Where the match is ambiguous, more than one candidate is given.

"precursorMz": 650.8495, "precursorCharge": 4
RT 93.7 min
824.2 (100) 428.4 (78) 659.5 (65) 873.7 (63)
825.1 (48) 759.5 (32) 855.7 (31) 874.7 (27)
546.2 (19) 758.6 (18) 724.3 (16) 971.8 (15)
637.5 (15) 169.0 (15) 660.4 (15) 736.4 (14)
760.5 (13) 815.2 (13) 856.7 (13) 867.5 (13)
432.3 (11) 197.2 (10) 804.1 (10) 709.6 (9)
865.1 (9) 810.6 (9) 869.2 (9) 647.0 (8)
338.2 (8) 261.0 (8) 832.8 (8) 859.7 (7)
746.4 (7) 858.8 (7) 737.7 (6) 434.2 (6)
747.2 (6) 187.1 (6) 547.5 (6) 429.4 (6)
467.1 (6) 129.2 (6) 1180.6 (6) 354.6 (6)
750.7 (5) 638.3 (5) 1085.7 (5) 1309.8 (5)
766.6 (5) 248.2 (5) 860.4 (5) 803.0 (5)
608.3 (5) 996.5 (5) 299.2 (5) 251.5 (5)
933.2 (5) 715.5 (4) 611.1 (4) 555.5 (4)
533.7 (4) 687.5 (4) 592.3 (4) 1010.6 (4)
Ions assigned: y2 = 248.2, y4 = 432.3, y5 = 546.2, y6 = 659.5, y7 = 758.6, y8 = 855.7, y8++ = 428.4, y14++ = 746.4, y15++ = 803.0, y17++ = 933.2, b4 = 467.1, b7 = 736.4, b9 = 996.5, b10++ = 555.5, b11 = 1180.6, b12 = 1309.8, b13++ = 724.3, b14++ = 759.5, b15++ = 824.2, b16++ = 873.7, b18++ = 971.8, y1-H2O = 129.2, b2-H2O = 197.2, b15-H2O++ = 815.2, a2 = 187.1, b6 or y12-H2O++ = 637.5, b8 or y16++ = 867.5, y6 isotope = 660.4, y8 isotope = 856.7
Suggested sequence: TLDHGLVMELAEHAEVPVINALTK 0.99
Elemental formula: C115H190N30O36S; Bonds covered: 15 of 23; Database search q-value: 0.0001; Order taken from the database: T1-H4, G5-V7, M8-E9, A21-L22, T23-K24

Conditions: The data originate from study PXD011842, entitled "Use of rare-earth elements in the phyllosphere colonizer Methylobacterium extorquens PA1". The sample material stems from Methylorubrum extorquens PA1. Sample details: strain: PA1; material: bacterial cells. For digestion, trypsin was used. Instrument: Orbitrap Fusion (fragmentation by HCD). Fragment masses are of low resolution, good to about 0.5 m/z.